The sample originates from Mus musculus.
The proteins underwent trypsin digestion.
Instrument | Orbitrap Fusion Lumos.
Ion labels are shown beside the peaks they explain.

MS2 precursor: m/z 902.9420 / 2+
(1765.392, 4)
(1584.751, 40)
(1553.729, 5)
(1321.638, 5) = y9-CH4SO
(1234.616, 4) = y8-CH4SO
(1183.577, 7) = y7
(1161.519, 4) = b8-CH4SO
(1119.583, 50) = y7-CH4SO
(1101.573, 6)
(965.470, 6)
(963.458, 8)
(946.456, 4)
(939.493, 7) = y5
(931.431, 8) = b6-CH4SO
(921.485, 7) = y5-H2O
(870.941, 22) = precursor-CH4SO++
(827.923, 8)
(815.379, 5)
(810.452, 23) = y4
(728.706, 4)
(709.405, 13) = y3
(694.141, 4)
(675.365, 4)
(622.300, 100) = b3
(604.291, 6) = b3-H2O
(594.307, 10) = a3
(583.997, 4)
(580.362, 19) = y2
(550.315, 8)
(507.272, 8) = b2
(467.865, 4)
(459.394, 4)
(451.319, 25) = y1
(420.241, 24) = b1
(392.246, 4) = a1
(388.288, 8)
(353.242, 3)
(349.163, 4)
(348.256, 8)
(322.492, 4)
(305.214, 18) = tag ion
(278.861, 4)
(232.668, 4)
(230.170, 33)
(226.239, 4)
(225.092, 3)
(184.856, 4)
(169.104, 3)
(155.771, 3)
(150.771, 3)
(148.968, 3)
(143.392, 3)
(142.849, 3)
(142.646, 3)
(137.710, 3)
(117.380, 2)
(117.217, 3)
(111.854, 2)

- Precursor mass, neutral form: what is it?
  1803.869 Da [(m/z − 1.00728) × 2].

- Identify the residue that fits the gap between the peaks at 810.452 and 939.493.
  Observed difference: 129.041. Matching residue: glutamate (E). Residue mass: 129.043.

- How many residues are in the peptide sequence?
  Length: 10 residues.

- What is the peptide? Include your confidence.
  (tmtpro)-DSDPM(ox)ETEEK(tmtpro)
Certainty: high, 99%

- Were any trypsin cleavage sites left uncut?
  No missed cleavages.

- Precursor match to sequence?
  A theoretical m/z of 902.9420 puts the error at +0.1 ppm.

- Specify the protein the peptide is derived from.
  26S proteasome non-ATPase regulatory subunit 1 (Psmd1, Q3TXS7), residues 293 to 302.